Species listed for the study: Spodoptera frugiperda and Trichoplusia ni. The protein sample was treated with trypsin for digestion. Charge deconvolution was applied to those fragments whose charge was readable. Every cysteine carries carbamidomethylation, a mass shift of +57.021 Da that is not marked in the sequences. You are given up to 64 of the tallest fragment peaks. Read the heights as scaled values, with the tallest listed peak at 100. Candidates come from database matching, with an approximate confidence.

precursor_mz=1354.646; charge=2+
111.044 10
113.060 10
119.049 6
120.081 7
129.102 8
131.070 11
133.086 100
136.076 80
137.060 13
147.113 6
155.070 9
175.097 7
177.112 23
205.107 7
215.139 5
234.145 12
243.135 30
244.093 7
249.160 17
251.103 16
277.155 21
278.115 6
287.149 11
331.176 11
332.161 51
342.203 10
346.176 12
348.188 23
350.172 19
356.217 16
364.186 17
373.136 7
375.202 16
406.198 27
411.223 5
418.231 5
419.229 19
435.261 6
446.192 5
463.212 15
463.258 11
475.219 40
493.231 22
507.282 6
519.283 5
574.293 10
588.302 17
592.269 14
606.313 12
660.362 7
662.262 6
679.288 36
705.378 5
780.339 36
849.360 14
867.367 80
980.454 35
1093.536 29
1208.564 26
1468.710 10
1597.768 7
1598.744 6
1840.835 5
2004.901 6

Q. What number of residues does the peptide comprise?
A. The peptide has 23 residues.

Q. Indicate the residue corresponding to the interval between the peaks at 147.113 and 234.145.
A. The spacing comes out at 87.032. That corresponds to serine (S), residue mass 87.032.

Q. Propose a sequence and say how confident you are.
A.
- VSYLELYNEELFDLLSTSEDNSK, 0.99

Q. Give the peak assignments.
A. [(136.076, "immonium Y"), (867.367, "y8"), (332.161, "b3-H2O"), (780.339, "y7"), (679.288, "y6"), (980.454, "y9"), (243.135, "internal-LE"), (1093.536, "y10"), (406.198, "internal-YLE"), (1208.564, "y11"), (348.188, "y3"), (493.231, "internal-SYLE"), (277.155, "internal-YL"), (350.172, "b3"), (249.160, "internal-YL-CO"), (364.186, "internal-SYL"), (356.217, "internal-LEL"), (251.103, "internal-SY"), (463.212, "y4"), (849.360, "y8-H2O"), (346.176, "internal-SYL-H2O"), (234.145, "y2"), (463.258, "b4"), (574.293, "b5-H2O"), (1468.710, "y13"), (342.203, "internal-DLL"), (129.102, "y1-H2O"), (120.081, "immonium F"), (373.136, "internal-NEE"), (244.093, "internal-NE"), (1597.768, "y14"), (1598.744, "b13-NH3"), (435.261, "a4"), (147.113, "y1"), (278.115, "internal-YN"), (662.262, "y6-NH3"), (705.378, "b6"), (519.283, "internal-YLEL"), (215.139, "internal-LE-CO"), (446.192, "y4-NH3"), (1840.835, "y16")]